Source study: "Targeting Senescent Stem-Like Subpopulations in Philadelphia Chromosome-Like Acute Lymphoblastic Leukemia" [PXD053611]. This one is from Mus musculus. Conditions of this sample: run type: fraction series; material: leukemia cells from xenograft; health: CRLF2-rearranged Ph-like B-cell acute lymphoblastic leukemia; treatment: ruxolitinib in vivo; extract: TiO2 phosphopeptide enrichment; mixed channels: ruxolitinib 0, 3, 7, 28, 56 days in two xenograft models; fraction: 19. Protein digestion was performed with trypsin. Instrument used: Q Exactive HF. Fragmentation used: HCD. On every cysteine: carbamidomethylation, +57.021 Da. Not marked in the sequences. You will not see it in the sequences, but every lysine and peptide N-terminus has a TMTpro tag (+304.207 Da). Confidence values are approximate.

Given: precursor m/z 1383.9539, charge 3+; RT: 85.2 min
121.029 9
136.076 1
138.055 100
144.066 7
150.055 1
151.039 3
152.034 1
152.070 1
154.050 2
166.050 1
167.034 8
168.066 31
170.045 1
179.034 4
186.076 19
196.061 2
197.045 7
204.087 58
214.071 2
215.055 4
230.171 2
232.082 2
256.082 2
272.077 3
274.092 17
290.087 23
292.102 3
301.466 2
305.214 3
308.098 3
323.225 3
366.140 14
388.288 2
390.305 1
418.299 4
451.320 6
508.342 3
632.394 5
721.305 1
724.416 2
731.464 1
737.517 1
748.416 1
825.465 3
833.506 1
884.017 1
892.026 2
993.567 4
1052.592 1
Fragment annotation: y1 +K at 451.320; y2 +G at 508.342; y4 +SE at 724.416; y5 +T at 825.465; y7 +NL at 1052.592; b1 +I at 418.299; b3 +VD at 632.394; b4 +V at 731.464; a1 at 390.305; HexNAc fragment at 138.055; HexNAc fragment at 144.066; HexNAc-2H2O at 168.066; HexNAc-H2O at 186.076; HexNAc at 204.087; NeuAc-H2O at 274.092; NeuAc at 292.102; HexHexNAc at 366.140; Y0++ at 892.026; Y1++ at 993.567; whole tag at 305.214
Best match: IVDVNLTSEGK, glycosylated (about 2367 Da of glycan, composition uncertain) (very likely, 90%)